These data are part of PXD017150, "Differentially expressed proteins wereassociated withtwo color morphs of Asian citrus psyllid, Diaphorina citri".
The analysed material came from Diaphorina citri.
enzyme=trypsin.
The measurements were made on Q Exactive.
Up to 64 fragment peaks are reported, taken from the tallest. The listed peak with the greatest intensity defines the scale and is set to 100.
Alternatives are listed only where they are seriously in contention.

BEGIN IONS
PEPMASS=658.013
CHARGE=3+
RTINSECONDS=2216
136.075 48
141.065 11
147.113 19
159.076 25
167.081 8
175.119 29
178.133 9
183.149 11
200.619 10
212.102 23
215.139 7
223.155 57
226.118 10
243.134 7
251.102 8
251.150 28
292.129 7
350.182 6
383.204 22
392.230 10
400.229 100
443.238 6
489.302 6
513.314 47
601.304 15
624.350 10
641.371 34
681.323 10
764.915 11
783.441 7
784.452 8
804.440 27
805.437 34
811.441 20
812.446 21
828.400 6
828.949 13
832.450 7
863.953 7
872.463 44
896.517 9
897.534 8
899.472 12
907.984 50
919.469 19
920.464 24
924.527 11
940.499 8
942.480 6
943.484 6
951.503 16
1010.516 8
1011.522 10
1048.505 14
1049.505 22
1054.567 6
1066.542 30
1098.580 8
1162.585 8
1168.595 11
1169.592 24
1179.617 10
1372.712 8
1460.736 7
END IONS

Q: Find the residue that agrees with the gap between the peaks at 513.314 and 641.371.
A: The interval measures 128.057 and matches glutamine (Q), residue mass 128.059.

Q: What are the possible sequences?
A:
* ASASQRPIIEDYQLPQR | 99%

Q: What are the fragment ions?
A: imm Y (136.075); b2-H2O (141.065); b2 (159.076); y1 (175.119); y3++ (200.619); b3-H2O (212.102); internal IE-CO (215.139); internal PQ (226.118); internal IE (243.134); internal YQ (292.129); y3-NH3 (383.204); y3 (400.229); internal ASQR (443.238); y4 (513.314); b6 (601.304); y5-NH3 (624.350); y5 (641.371); a8 (783.441); y6 (804.440); b8 (811.441); y7 (919.469); b9 (924.527); y16-NH3++ (942.480); y8 (1048.505); b11 (1168.595)